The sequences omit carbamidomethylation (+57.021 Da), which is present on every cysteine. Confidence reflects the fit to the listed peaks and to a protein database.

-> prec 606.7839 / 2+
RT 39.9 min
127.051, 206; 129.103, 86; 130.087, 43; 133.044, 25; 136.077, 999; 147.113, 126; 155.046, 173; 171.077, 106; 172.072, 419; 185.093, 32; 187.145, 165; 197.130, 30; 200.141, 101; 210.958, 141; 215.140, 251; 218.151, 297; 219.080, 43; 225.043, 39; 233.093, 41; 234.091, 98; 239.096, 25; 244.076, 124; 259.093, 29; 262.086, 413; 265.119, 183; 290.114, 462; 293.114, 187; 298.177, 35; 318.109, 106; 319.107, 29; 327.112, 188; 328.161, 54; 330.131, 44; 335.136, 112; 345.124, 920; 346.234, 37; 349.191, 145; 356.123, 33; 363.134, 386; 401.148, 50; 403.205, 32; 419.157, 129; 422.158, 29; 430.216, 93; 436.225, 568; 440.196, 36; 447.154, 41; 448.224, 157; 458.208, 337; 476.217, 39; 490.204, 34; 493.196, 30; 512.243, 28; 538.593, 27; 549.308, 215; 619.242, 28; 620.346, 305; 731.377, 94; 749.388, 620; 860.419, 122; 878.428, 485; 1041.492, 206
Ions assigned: 147.113 y1 +K, 218.151 y2 +A, 349.191 y3 +M, 436.225 y4 +S, 549.308 y5 +I, 620.346 y6 +A, 749.388 y7 +E, 878.428 y8 +E, 1041.492 y9 +Y, 172.072 b2 +GN, 335.136 b3 +Y, 129.103 y1-H2O, 130.087 y1-NH3, 200.141 y2-H2O, 731.377 y7-H2O, 860.419 y8-H2O, 512.243 y9-H2O(2+), 155.046 b2-NH3, 318.109 b3-NH3, 447.154 b4-NH3, 219.080 internal SM, 259.093 internal EE, 265.119 internal YE-CO, 293.114 internal YE, 330.131 internal EEA, 403.205 internal AISM, 422.158 internal YEE, 493.196 internal YEEA, 136.077 imm Y
Ranking:
1) GNYEEAISMAK, confident
Mods: none | Intensity explained: 55% | Protein's organism: Brucella abortus | Order taken from the database: G1-N2

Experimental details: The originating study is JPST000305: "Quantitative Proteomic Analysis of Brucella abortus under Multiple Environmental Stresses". This one is from Brucella abortus. The sample: strain: 104-M; material: cells. The peptides come from proteins digested with trypsin. Instrument = Q Exactive.